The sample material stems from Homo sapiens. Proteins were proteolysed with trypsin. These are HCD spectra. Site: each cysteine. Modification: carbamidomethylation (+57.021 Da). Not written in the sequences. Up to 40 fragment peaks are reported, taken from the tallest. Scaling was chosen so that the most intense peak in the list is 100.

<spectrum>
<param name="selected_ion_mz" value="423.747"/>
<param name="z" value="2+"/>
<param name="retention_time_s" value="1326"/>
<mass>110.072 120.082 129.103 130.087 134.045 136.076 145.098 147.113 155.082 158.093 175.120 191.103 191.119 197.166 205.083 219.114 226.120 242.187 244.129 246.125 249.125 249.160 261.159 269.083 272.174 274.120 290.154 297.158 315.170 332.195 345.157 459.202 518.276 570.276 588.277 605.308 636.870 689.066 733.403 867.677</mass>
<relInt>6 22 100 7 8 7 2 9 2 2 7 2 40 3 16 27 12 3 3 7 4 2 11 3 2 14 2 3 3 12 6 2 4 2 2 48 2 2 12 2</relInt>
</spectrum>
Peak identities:
  147.113 y1
  261.159 y2
  332.195 y3
  518.276 y4
  605.308 y5
  733.403 y6
  242.187 b2
  129.103 y1-H2O
  130.087 y1-NH3
  244.129 y2-NH3
  315.170 y3-NH3
  588.277 y5-NH3
  345.157 int SWA
  459.202 int SWAN
Likeliest peptide: IKSWANK (99%)
Calculated mass: 845.4759 Da
Explained intensity: 53%
Bonds covered: 6 of 6
Protein match: Prolyl 4-hydroxylase subunit alpha-2 (P4HA2, O15460)
Location: 58-64
Species: Homo sapiens
Measured neutral mass: 845.479 Da
Residues whose order the peaks leave open: none